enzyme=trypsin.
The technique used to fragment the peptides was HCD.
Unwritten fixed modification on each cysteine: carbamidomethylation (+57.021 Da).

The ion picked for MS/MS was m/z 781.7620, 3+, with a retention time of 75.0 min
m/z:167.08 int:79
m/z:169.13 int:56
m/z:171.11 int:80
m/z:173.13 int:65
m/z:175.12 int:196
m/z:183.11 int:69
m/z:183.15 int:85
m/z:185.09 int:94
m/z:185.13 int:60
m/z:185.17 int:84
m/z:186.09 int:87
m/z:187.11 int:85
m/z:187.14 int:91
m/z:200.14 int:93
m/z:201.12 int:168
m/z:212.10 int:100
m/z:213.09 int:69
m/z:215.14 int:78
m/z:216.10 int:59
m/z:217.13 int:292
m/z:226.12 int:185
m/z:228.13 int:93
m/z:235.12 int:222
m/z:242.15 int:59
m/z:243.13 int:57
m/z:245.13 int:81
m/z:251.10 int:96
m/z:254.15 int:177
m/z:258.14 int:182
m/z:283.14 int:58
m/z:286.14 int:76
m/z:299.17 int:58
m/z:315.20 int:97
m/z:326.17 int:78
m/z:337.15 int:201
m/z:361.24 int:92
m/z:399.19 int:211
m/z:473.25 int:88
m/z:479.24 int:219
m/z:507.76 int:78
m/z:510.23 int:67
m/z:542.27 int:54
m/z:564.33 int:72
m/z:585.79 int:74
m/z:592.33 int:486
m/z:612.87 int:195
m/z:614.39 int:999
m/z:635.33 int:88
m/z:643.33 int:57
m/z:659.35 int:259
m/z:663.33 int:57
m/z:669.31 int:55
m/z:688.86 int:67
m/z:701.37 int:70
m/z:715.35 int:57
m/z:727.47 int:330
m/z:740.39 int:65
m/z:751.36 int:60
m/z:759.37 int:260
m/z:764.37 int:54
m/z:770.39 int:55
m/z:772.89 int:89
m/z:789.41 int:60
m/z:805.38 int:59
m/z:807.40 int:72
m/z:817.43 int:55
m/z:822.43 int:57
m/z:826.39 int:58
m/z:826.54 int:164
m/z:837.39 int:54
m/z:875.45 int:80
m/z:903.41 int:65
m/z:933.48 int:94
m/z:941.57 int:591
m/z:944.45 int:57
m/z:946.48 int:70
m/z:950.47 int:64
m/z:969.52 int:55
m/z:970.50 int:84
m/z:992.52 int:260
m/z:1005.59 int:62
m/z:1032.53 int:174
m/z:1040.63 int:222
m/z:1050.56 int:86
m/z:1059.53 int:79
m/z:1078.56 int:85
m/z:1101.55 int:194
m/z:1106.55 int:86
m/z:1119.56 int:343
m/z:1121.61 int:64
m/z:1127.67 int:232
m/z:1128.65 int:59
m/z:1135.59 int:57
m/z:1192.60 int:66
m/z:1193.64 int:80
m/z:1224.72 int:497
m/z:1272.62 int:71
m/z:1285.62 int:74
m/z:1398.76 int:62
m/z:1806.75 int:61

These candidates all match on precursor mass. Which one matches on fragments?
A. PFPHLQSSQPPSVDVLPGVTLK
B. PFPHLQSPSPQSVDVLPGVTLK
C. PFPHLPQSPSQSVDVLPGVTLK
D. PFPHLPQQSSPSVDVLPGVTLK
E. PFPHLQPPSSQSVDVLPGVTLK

D fits best. Totals of matched b and y ions: 16 for A, 13 for B, 13 for C, 18 for D and 13 for E.

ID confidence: confident
Labelled peaks:
m/z 167.08: int SP-18
m/z 173.13: int VT-28
m/z 183.11: int VT-18
m/z 185.09: int SP
m/z 187.11: int SV
m/z 187.14: int TL-28
m/z 201.12: int VT
m/z 215.14: int TL
m/z 216.10: int QS
m/z 217.13: a2
m/z 226.12: int PQ
m/z 235.12: int PH
m/z 245.13: b2
m/z 254.15: int PGV
m/z 258.14: int GVT
m/z 361.24: y3
m/z 399.19: int PSVD
m/z 473.25: b8(2+)
m/z 479.24: b4
m/z 507.76: b9-18(2+)
m/z 564.33: y11(2+)
m/z 592.33: b5
m/z 612.87: y12(2+)
m/z 614.39: y6
m/z 643.33: b12-18(2+)
m/z 701.37: int PHLPQQ
m/z 727.47: y7
m/z 759.37: b14(2+)
m/z 817.43: b7
m/z 826.54: y8
m/z 933.48: b18-18(2+)
m/z 941.57: y9
m/z 1032.53: b9
m/z 1040.63: y10
m/z 1101.55: b10-18
m/z 1119.56: b10
m/z 1127.67: y11
m/z 1224.72: y12
m/z 1285.62: b12-18